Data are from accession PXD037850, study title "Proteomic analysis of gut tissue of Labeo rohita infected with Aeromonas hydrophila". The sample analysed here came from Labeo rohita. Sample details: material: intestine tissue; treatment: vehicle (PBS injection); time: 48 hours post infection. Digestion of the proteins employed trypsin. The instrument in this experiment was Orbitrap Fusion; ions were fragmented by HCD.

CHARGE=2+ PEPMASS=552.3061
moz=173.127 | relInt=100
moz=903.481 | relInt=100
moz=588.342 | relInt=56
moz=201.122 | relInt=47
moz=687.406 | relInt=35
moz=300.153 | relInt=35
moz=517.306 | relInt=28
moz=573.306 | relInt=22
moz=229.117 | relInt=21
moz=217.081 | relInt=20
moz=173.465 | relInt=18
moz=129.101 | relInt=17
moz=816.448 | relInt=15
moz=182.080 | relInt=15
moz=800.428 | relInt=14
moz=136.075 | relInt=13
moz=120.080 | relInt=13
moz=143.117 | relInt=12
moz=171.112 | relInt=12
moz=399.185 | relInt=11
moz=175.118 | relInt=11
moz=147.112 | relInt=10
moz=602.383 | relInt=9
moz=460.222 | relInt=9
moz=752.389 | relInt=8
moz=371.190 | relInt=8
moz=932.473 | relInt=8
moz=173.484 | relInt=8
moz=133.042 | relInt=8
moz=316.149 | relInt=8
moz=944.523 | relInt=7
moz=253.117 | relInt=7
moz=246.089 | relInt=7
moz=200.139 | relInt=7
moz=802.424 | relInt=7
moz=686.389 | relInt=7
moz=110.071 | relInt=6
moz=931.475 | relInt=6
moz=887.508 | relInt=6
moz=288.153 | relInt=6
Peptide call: SISEVAGLTAR - 99%
Precursor error: -0.5 ppm
Backbone bonds with an ion: 6 of 10
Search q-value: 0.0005
Precursor neutral mass: 1102.598 Da
Order not fixed by the main ion series: S1-I2, G7-A10
What each peak is:
mz,ion
173.127,a(2)
175.118,y(1)
201.122,b(2)
217.081,internal-SE
229.117,internal-EV
288.153,b(3)
300.153,internal-EVA
316.149,internal-SEV
399.185,b(4)-H2O
517.306,y(5)
588.342,y(6)
687.406,y(7)
816.448,y(8)
903.481,y(9)
Likely also present: VAMNILNNGR, 2+, precursor 551.30. Ions: b(2) 171.112, y(4) 460.222, y(5) 573.306, y(6) 686.389, y(7) 800.428, y(8) 931.475